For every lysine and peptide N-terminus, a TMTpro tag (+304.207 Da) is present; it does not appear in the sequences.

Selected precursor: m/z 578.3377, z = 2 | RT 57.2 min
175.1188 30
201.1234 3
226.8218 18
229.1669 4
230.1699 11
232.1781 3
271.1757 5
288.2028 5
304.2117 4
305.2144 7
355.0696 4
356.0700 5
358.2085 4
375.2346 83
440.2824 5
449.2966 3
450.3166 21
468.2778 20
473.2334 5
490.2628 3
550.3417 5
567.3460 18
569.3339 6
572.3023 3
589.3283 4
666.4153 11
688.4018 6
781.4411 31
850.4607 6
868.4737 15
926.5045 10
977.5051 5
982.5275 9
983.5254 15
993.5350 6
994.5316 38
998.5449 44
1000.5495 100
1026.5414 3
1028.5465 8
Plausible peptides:
#1 YVVDSLR 99%
PTMs: only the fixed ones
Elemental formula: C46[13C]7H87N11[15N]2O15
Calculated mass: 1154.6620 Da
Precursor error: -1.0 ppm
Intensity explained: 46%
Backbone bonds with an ion: 6 of 6
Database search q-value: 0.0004
Measured neutral mass: 1154.661 Da
Order not fixed by the main ion series: none
Peak assignments: 175.1188 -> y1 +R; 288.2028 -> y2 +L; 375.2346 -> y3 +S; 490.2628 -> y4 +D; 589.3283 -> y5 +V; 688.4018 -> y6 +V; 468.2778 -> b1 +Y; 567.3460 -> b2 +V; 666.4153 -> b3 +V; 781.4411 -> b4 +D; 868.4737 -> b5 +S; 271.1757 -> y2-17; 358.2085 -> y3-17; 473.2334 -> y4-17; 572.3023 -> y5-17; 850.4607 -> b5-18; 440.2824 -> a1; 569.3339 -> precursor-18^2; 201.1234 -> int. SL; 305.2144 -> cleaved tag

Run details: Enzyme: trypsin. Data acquired on Orbitrap Fusion Lumos.